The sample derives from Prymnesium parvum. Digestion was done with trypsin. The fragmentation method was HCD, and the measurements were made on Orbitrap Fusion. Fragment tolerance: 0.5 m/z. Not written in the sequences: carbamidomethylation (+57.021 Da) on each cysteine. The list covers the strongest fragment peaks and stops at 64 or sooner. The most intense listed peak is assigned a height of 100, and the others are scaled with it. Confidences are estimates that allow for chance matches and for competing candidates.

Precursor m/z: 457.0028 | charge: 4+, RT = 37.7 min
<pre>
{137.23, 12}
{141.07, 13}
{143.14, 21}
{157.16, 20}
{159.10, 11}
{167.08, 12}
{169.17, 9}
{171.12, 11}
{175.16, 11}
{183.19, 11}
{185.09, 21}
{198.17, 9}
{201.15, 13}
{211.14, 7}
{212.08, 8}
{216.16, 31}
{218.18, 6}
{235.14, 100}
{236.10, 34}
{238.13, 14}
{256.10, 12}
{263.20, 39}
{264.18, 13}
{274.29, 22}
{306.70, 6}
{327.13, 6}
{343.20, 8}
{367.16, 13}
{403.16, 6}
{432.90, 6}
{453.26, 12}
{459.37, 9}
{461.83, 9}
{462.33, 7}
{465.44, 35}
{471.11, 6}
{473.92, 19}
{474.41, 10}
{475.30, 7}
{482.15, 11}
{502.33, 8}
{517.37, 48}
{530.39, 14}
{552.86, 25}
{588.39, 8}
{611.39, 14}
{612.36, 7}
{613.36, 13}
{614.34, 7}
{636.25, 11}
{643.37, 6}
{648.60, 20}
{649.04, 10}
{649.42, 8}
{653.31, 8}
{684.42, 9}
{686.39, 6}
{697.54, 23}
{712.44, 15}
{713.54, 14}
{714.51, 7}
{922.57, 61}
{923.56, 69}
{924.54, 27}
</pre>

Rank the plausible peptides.
VYVAPSASKPITHAEVR
Confidence: 0.99

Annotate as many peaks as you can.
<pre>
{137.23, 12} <?>
{141.07, 13} <?>
{143.14, 21} <?>
{157.16, 20} <y1-H2O>
{159.10, 11} <?>
{167.08, 12} <?>
{169.17, 9} <?>
{171.12, 11} <?>
{175.16, 11} <y1>
{183.19, 11} <?>
{185.09, 21} <?>
{198.17, 9} <?>
{201.15, 13} <?>
{211.14, 7} <?>
{212.08, 8} <?>
{216.16, 31} <?>
{218.18, 6} <?>
{235.14, 100} <a2>
{236.10, 34} <?>
{238.13, 14} <?>
{256.10, 12} <?>
{263.20, 39} <b2>
{264.18, 13} <?>
{274.29, 22} <y2>
{306.70, 6} <?>
{327.13, 6} <?>
{343.20, 8} <?>
{367.16, 13} <?>
{403.16, 6} <y3>
{432.90, 6} <?>
{453.26, 12} <?>
{459.37, 9} <?>
{461.83, 9} <y8++>
{462.33, 7} <?>
{465.44, 35} <?>
{471.11, 6} <?>
{473.92, 19} <?>
{474.41, 10} <y4>
{475.30, 7} <?>
{482.15, 11} <?>
{502.33, 8} <a5>
{517.37, 48} <?>
{530.39, 14} <b5>
{552.86, 25} <?>
{588.39, 8} <?>
{611.39, 14} <y5>
{612.36, 7} <y5 13C>
{613.36, 13} <?>
{614.34, 7} <?>
{636.25, 11} <?>
{643.37, 6} <?>
{648.60, 20} <y12++>
{649.04, 10} <?>
{649.42, 8} <?>
{653.31, 8} <?>
{684.42, 9} <?>
{686.39, 6} <?>
{697.54, 23} <?>
{712.44, 15} <y6>
{713.54, 14} <?>
{714.51, 7} <?>
{922.57, 61} <y8>
{923.56, 69} <?>
{924.54, 27} <?>
</pre>

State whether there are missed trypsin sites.
No missed cleavages.

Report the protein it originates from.
Uncharacterized protein (AB1Y20_011375, A0AB34IPZ0), residues 54 to 70.